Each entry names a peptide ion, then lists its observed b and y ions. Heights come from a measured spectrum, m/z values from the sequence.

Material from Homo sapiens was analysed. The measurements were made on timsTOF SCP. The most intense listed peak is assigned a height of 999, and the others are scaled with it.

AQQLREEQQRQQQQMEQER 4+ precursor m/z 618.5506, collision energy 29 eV
432.220 <999> y3
561.263 <591> y4
634.329 <371> b10(2+)
680.823 <536> y10(2+)
692.303 <490> y5
698.358 <591> b11(2+)
762.387 <500> b12(2+)
820.362 <394> y6
826.417 <509> b13(2+)
890.446 <532> b14(2+)

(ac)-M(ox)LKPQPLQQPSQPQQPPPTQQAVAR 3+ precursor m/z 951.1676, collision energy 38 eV
246.156 <45> y2
345.224 <160> y3
416.262 <509> y4
431.232 <450> b3
433.744 <575> b7(2+)
484.270 <679> y9(2+)
532.796 <999> y10(2+)
561.802 <619> b9(2+)
596.825 <480> y11(2+)
653.845 <420> b11(2+)
656.344 <440> b5
672.379 <115> y6
709.381 <664> y13(2+)
717.874 <370> b12(2+)
766.401 <280> b13(2+)
773.426 <694> y7
865.453 <529> y16(2+)
866.480 <395> b7
894.459 <350> b15(2+)
929.482 <360> y17(2+)
942.985 <385> b16(2+)
967.532 <340> y9
993.511 <435> y18(2+)
994.539 <340> b8
1064.585 <340> y10
1098.580 <220> y20(2+)
1122.598 <475> b9
1192.643 <340> y11
1211.135 <225> y22(2+)
1434.741 <95> b12

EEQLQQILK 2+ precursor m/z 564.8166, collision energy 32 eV
259.092 <394> b2
260.197 <377> y2
373.281 <403> y3
387.151 <729> b3
500.235 <266> b4
501.340 <798> y4
628.294 <232> b5
629.398 <999> y5
742.482 <973> y6
756.352 <347> b6
870.541 <334> y7
982.520 <313> b8

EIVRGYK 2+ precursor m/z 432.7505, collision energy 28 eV
367.198 <166> y3
523.299 <333> y4
555.325 <250> b5
622.367 <999> y5
718.388 <477> b6
735.451 <530> y6

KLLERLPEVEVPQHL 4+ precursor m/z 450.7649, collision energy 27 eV
247.640 <839> y4(2+)
269.161 <999> y2
377.253 <327> b6(2+)
397.219 <845> y3
484.313 <345> b4
490.300 <586> b8(2+)
494.272 <789> y4
539.835 <715> b9(2+)
593.341 <598> y5
604.356 <660> b10(2+)
640.414 <271> b5
979.594 <512> b8
1078.662 <148> b9